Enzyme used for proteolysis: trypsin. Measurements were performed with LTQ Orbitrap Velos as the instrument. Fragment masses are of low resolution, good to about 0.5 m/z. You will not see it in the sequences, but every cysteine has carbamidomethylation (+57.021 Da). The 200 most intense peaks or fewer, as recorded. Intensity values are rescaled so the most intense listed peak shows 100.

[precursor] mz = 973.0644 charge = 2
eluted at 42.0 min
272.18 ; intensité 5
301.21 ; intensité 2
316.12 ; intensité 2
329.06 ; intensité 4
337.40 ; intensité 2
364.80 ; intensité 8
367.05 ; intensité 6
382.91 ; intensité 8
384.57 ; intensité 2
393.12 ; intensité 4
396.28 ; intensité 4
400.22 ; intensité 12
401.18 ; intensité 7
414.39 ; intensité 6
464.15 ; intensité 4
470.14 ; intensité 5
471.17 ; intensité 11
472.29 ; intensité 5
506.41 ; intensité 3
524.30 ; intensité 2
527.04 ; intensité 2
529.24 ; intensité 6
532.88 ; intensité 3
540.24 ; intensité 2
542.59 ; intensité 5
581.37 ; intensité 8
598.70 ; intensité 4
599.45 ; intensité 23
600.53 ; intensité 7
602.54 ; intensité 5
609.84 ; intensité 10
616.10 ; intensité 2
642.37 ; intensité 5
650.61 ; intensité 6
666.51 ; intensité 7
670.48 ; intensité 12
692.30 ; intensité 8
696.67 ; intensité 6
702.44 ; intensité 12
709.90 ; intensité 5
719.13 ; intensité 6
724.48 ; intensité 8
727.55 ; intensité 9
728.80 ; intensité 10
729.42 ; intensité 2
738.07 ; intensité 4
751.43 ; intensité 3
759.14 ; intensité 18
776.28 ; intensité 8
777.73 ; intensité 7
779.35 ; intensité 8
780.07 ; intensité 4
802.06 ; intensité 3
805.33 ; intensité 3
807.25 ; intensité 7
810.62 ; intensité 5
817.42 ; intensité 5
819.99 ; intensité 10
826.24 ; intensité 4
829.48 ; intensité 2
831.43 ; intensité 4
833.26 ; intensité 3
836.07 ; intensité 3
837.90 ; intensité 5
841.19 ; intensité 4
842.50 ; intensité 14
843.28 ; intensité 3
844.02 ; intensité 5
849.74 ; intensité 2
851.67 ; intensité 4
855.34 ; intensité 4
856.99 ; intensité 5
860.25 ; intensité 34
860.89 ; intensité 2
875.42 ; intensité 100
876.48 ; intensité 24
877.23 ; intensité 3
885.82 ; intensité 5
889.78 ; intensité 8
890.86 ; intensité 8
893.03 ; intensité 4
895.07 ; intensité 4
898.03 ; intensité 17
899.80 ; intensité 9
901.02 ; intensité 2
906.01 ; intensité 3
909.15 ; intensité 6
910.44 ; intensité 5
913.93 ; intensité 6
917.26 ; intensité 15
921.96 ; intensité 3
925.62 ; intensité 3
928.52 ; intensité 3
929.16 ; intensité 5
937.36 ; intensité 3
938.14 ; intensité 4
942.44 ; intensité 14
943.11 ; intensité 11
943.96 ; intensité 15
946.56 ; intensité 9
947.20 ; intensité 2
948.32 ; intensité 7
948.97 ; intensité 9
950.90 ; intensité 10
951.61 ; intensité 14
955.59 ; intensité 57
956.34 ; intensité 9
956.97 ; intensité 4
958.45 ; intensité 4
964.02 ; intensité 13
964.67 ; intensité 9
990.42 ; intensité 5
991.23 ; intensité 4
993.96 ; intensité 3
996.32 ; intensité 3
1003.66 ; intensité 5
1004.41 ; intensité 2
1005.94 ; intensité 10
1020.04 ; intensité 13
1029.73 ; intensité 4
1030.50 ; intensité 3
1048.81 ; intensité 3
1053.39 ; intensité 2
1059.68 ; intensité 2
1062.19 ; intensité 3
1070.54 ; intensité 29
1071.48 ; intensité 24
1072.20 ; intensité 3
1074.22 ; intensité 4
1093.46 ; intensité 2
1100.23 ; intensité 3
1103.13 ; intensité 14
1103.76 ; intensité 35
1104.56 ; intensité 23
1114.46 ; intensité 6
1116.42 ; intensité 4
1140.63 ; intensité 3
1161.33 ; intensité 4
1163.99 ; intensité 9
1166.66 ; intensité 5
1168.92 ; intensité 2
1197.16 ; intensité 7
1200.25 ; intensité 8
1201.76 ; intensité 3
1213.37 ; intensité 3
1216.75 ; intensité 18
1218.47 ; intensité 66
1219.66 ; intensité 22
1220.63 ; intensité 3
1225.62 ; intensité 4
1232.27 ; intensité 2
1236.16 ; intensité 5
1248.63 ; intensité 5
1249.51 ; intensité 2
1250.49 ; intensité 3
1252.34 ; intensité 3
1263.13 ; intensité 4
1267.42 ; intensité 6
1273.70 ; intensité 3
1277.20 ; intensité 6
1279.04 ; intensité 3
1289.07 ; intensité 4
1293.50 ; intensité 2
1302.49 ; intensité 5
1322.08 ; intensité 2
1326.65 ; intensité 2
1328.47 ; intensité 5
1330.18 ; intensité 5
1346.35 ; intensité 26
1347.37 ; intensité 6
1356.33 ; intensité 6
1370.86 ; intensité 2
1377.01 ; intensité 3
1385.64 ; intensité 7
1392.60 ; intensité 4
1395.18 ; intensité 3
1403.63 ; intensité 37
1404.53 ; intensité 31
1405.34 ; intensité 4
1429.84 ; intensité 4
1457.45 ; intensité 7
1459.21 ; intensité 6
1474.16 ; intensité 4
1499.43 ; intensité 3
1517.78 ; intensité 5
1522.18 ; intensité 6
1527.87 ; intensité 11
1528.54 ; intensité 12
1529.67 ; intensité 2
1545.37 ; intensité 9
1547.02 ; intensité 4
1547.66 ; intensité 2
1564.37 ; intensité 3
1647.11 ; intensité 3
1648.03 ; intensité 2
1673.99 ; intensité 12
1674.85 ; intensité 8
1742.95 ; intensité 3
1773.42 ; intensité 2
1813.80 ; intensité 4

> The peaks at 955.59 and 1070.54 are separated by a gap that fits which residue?
A residue mass of 115.03, that of aspartate (D), matches the observed gap of 114.95.

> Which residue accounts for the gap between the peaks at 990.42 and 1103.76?
They sit 113.34 apart, and that matches leucine or isoleucine (L/I) (residue mass 113.08).

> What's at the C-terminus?
That is arginine (R).

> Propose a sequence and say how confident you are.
{"LLTTIGKDLDFEKAKPR": 0.99}

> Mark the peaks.
272.18 y2 | 400.22 y3 | 471.17 y4 | 524.30 b5-H2O | 581.37 b6-H2O or y5-H2O | 599.45 y5 or b6 | 609.84 y10++ | 702.44 y12++ | 727.55 b7 | 759.14 y13++ | 842.50 b8 | 860.25 y15++ | 875.42 y7 | 876.48 y7 isotope | 955.59 b9 | 964.02 parent-H2O++ | 990.42 y8 | 991.23 y8 isotope | 1070.54 b10 | 1071.48 b10 isotope | 1103.76 y9 | 1218.47 y10 | 1219.66 y10 isotope | 1385.64 y12-H2O | 1403.63 y12 | 1404.53 y12 isotope | 1527.87 b14-H2O | 1673.99 b15 | 1674.85 b15 isotope